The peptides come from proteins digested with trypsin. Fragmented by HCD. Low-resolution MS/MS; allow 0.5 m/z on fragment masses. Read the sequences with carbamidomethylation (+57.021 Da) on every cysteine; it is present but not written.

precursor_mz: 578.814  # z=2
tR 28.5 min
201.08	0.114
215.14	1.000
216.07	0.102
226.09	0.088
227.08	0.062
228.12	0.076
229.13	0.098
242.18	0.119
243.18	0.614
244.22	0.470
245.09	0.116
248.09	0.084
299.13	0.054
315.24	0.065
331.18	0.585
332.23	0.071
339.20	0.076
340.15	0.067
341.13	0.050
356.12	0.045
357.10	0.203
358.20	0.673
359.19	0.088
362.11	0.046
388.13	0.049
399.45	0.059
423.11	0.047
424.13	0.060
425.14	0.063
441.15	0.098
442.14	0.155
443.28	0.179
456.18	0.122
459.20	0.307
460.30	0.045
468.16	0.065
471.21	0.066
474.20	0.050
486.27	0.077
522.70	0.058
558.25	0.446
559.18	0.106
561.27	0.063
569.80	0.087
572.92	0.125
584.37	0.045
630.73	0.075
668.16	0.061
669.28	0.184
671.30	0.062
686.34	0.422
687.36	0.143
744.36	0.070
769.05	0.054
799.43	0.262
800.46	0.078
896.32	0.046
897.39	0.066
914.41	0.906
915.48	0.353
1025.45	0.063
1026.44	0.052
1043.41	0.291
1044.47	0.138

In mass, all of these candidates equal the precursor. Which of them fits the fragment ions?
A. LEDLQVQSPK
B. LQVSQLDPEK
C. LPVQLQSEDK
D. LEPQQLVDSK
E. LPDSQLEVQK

A, i.e. LEDLQVQSPK.

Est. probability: 99%
Annotation:
  215.14 a2
  914.41 y8
  358.20 b3
  243.18 b2
  331.18 y3
  558.25 y5
  686.34 y6
  915.48 y8 iso1
  459.20 y4
  1043.41 y9
  799.43 y7
  669.28 y6-NH3
  443.28 a4
  442.14 y4-NH3
  687.36 y6 iso1
  1044.47 y9 iso1
  559.18 y5 iso1
  441.15 y4-H2O
  226.09 y2-H2O
  359.19 b3 iso1
  569.80 precursor-H2O++
  800.46 y7 iso1
  897.39 y8-NH3
  471.21 b4
  1025.45 y9-H2O
  460.30 y4 iso1